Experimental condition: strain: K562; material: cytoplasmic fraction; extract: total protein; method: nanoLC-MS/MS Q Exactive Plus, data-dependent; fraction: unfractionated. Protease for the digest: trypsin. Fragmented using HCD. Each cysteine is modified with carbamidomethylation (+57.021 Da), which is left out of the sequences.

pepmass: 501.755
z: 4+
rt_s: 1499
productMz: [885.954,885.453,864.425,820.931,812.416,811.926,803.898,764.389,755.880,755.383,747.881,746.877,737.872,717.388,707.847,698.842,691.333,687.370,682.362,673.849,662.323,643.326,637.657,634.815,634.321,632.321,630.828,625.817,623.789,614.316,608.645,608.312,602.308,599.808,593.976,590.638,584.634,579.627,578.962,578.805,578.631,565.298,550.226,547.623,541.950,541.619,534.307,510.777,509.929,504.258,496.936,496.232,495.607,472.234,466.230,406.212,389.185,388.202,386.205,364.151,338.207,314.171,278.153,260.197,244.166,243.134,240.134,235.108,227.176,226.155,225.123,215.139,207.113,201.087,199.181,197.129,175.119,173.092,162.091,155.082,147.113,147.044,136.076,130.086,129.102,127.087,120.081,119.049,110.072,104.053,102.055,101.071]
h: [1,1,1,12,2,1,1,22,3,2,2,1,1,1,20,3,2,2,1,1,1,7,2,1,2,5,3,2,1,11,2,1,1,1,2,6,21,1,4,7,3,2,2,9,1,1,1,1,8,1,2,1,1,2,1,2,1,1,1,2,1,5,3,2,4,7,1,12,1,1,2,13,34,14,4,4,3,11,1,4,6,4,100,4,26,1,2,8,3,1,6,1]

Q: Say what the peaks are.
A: {"immonium Y": 136.076, "a2": 207.113, "y1-H2O": 129.102, "y12²⁺": 764.389, "y11²⁺": 707.847, "internal AE": 201.087, "internal EL-CO": 215.139, "b2": 235.108, "y13²⁺": 820.931, "y15³⁺": 614.316, "internal AE-CO": 173.092, "y13³⁺": 547.623, "y12³⁺": 509.929, "y10²⁺": 643.326, "y9²⁺": 578.805, "internal EL": 243.134, "y1": 147.113, "immonium E": 102.055, "y14³⁺": 590.638, "internal AEL": 314.171, "y1-NH3": 130.086, "internal LL-CO": 199.181, "y2": 278.153, "y11-H2O²⁺": 698.842, "immonium H": 110.072, "y12-NH3²⁺": 755.880, "y13-NH3²⁺": 812.416, "b3": 364.151, "y12-H2O²⁺": 755.383, "y10-H2O²⁺": 634.321, "y11³⁺": 472.234, "internal EL-H2O": 225.123, "y3": 406.212, "y14²⁺ M+1": 885.954, "internal LL": 227.176, "immonium Q": 101.071, "y9³⁺": 386.205, "y14²⁺": 885.453, "immonium M": 104.053, "y10-NH3²⁺": 634.815, "y13-H2O²⁺": 811.926, "y4": 534.307, "y3-NH3": 389.185, "y3-H2O": 388.202}

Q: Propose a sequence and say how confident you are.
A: YAELLEEHRNSQKQMK
Probability correct: 99%